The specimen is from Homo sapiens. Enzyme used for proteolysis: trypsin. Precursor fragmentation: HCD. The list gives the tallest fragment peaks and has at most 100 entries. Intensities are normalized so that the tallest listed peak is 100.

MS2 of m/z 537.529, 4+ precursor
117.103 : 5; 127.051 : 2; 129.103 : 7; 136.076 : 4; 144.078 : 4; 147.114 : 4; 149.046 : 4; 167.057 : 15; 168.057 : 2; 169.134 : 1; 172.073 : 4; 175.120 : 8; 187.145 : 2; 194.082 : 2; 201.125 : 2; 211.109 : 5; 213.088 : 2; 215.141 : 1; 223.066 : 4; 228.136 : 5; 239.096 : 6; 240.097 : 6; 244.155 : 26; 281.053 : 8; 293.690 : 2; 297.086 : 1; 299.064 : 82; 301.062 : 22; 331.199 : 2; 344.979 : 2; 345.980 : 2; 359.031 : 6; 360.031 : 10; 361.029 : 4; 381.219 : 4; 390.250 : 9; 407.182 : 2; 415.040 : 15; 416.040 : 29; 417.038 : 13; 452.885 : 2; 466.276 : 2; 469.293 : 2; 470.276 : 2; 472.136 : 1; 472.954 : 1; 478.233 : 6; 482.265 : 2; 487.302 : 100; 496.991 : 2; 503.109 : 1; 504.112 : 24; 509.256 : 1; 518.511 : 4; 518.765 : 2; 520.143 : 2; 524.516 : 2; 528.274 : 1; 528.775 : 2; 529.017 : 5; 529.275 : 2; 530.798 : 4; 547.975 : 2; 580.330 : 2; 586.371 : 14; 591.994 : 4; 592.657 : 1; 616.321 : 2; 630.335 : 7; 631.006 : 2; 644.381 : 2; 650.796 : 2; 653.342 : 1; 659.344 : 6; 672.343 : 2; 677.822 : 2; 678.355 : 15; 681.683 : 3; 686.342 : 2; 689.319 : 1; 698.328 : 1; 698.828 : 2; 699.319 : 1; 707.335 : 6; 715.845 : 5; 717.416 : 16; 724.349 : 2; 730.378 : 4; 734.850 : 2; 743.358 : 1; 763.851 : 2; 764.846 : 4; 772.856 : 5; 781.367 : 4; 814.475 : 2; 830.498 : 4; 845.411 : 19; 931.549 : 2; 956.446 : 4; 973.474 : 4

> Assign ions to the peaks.
144.078,a2+
172.073,b2+
175.120,y1+
244.155,y4++
293.690,y5++
390.250,y3+
466.276,y8++
469.293,y4-H2O+
470.276,y4-NH3+
472.136,b5-NH3+
487.302,y4+
530.798,y9++
580.330,y10++
586.371,y5+
591.994,y15+++
630.335,y16+++
644.381,y11++
650.796,b12-NH3++
659.344,y17+++
678.355,y18+++
707.335,b13-NH3++
715.845,b13++
717.416,y6+
772.856,b14-NH3++
781.367,b14++
830.498,y7+
931.549,y8+

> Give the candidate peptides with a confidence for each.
{"NGSDDQDKKVETLMVPSKR": "99%"}

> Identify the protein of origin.
Kinectin (KTN1, Q86UP2), residues 172 to 190.

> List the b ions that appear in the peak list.
b2, b13 and b14.

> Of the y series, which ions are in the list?
y1, y3, y4, y5, y6, y7, y8, y9, y10, y11, y15, y16, y17 and y18.